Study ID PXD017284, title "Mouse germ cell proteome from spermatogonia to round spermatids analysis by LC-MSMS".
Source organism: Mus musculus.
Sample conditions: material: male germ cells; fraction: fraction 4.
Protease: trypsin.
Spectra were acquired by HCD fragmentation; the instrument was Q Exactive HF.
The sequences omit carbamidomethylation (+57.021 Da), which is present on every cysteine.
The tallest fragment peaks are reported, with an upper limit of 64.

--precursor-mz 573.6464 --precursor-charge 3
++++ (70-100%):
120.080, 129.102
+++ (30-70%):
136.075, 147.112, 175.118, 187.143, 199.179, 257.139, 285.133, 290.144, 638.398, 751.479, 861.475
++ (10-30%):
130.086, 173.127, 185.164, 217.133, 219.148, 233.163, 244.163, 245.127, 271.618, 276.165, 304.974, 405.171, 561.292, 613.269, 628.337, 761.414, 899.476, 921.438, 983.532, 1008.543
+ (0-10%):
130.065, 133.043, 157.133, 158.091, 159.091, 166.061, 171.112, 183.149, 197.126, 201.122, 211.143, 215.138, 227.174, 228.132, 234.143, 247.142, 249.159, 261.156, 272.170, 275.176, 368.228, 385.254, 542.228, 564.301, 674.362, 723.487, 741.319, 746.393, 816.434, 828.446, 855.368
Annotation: 175.12 y1 +R; 290.14 y2 +D; 405.17 y3 +N[Deamidated]; 542.23 y4 +H; 271.62 y4++; 613.27 y5 +A; 741.32 y6 +Q; 855.37 y7 +N; 638.40 b6; 751.48 b7 +L; 158.09 y1-NH3; 120.08 b2-NH3++; 275.18 b5-H2O++; 723.49 a7
Rank 1: RVPLTALLNQAHN[Deamidated]DR
Assignment confidence: confident
Molecular formula: C73H123N25O23
Explained intensity: 29%
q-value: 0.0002
Precursor neutral mass: 1717.917 Da
Stretches of unproven order: R1-A6